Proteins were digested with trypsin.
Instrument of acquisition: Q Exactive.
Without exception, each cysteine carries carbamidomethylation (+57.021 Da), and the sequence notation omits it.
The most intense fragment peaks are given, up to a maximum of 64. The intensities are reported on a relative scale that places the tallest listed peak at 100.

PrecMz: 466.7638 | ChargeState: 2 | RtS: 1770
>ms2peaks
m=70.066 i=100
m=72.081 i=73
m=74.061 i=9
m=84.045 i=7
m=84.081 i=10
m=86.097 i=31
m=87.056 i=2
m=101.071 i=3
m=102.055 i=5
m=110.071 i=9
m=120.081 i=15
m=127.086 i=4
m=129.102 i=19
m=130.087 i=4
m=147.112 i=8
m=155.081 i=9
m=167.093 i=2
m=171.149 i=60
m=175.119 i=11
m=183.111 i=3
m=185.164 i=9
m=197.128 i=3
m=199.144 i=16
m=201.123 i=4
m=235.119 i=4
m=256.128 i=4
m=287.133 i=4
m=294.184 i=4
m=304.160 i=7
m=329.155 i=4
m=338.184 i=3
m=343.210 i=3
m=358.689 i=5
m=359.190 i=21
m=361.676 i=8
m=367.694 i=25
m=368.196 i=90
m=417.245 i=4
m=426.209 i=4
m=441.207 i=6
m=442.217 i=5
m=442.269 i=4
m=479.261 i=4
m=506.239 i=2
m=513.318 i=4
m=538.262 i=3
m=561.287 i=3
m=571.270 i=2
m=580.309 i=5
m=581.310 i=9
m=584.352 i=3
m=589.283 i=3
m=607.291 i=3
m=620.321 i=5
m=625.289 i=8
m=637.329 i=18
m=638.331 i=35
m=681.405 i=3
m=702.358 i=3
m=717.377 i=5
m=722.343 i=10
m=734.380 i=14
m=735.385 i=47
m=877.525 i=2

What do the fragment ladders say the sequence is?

The precursor sits at m/z 466.7638 with charge 2+, so the neutral mass is 931.513 Da.

Beginning at water plus a proton (19.018), read the y ions from the C-terminus:
y1 147.112: +128.094 = K
y2 294.184: +147.072 = F
y4 479.261: +185.077 = tentatively A + N, or G + Q, order unknown
y5 580.309: +101.048 = T
y6 637.329: +57.020 = G
y7 734.380: +97.051 = P
Intact peptide (MH+) less the final y ion: 198.14 = a gap consistent with V + V

From these steps alone: [gap 198.14]PGT[gap 185.077]FK.

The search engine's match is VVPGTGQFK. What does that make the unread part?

VV weighs 198.137, for the gap of 198.14.
GQ weighs 185.080, for the gap of 185.077.
Total: 931.513 Da calculated, 931.513 Da from the precursor.

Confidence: almost certain, 99%
Marked peaks: imm(P) = 70.07, imm(V) = 72.08, a2 = 171.15, y7(2+) = 367.69, y1-18 = 129.10, y6 = 637.33, b2 = 199.14, imm(F) = 120.08, y7 = 734.38, imm(K-17) = 84.08, int PG = 155.08, imm(T) = 74.06, y1 = 147.11, imm(Q-17) = 84.05, int PGTGQ = 441.21, y5 = 580.31, y7-18(2+) = 358.69, y2 = 294.18, y4 = 479.26, int PGT = 256.13, y1-17 = 130.09, int TGQ = 287.13, int PG-28 = 127.09, imm(Q) = 101.07, int VP = 197.13
Further peaks fit a co-eluting peptide: EVTGHPVPAAVAPR (3+), giving y1 = 175.12, y3 = 343.21, y6 = 584.35, y7 = 681.41, y9 = 877.53